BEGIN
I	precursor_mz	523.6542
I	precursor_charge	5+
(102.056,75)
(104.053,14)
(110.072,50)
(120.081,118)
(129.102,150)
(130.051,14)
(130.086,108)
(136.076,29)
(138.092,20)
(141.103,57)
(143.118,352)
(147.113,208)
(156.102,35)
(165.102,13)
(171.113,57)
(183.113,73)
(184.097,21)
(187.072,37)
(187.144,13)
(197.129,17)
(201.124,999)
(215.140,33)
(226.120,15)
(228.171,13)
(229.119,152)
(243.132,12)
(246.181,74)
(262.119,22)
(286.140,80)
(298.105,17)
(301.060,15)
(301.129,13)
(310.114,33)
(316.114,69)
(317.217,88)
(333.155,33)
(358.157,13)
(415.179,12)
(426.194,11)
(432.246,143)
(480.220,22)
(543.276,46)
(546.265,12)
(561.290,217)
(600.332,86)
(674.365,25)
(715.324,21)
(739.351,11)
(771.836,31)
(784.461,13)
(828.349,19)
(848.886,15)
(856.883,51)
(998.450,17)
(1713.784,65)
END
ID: DLGLDGHYHAFKVEENDLEDAVK (confidence 90%)
PTMs: none; Formula: C115H172N30O40; Error: -0.0 ppm; Explained intensity: 81%; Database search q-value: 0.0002; Species: Bacillus subtilis; Precursor neutral mass: 2613.235 Da
Annotation: 102.056 [E immonium], 110.072 [H immonium], 120.081 [F immonium], 129.102 [y1-H2O], 130.086 [y1-NH3], 136.076 [Y immonium], 143.118 [int. LG-CO], 147.113 [y1], 171.113 [int. LG], 187.072 [int. DA], 201.124 [a2], 215.140 [int. LE-CO], 228.171 [y2-H2O], 229.119 [b2], 243.132 [int. LE], 246.181 [y2], 286.140 [b3], 298.105 [int. EDA-H2O], 301.129 [int. HY], 310.114 [int. DGH], 316.114 [int. EDA], 317.217 [y3], 432.246 [y4], 543.276 [y5-H2O], 561.290 [y5], 674.365 [y6], 739.351 [y19 3+]

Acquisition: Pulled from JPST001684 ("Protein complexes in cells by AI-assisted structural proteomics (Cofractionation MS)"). Sample: Bacillus subtilis subsp. subtilis str. 168. Sample conditions: strain: 168. Proteolytic enzyme: trypsin. Run on Q Exactive.